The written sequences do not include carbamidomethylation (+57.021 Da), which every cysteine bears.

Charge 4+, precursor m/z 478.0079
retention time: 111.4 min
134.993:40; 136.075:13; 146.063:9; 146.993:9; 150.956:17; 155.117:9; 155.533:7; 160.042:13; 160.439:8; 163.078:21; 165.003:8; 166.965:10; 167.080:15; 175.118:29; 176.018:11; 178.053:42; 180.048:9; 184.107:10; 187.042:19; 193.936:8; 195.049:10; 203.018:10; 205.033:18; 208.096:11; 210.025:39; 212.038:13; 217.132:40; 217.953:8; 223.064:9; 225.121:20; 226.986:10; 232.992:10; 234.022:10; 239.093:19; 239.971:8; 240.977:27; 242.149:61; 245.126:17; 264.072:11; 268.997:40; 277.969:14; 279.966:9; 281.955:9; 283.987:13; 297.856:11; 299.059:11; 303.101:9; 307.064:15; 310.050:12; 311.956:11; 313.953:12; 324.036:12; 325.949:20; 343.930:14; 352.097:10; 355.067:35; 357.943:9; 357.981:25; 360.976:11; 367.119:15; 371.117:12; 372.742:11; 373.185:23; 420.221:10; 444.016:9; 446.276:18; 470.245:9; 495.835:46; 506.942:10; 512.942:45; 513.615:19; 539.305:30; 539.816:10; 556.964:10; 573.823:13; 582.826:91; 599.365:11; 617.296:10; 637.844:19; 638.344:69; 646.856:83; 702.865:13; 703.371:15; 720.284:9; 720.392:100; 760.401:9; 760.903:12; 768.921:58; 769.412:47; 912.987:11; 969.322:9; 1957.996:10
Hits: {"LQMPFQSGEFKALTRR": "99%"}
Modifications: none | Molecular formula: C85H137N25O23S | Calculated monoisotopic mass: 1908.0040 Da | Error: -0.8 ppm | Share of listed intensity explained: 40% | Backbone bonds with an ion: 9 of 15 | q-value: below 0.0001 | Protein: DNA-directed RNA polymerase, mitochondrial (POLRMT, O00411) | Residues: 144-159 | Residues the ladder does not order: L1-Q2, G8-E9, K11-R15
Ion assignments: y1 = 175.118, b2-NH3 = 225.121, b2 = 242.149, y7^3+ = 297.856, y6^2+ = 372.742, b3 = 373.185, y7^2+ = 446.276, b4 = 470.245, y13^3+ = 512.942, y9^2+ = 539.305, y10-H2O^2+ = 573.823, y10^2+ = 582.826, y5-NH3 = 599.365, y11-H2O^2+ = 637.844, y11-NH3^2+ = 638.344, y11^2+ = 646.856, y12^2+ = 720.392, y13-NH3^2+ = 760.401, y13-NH3^2+ isotope = 760.903, y13^2+ = 768.921

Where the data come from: The study covers Homo sapiens and Mus musculus. The sample was digested using trypsin. The instrument in this experiment was Q Exactive.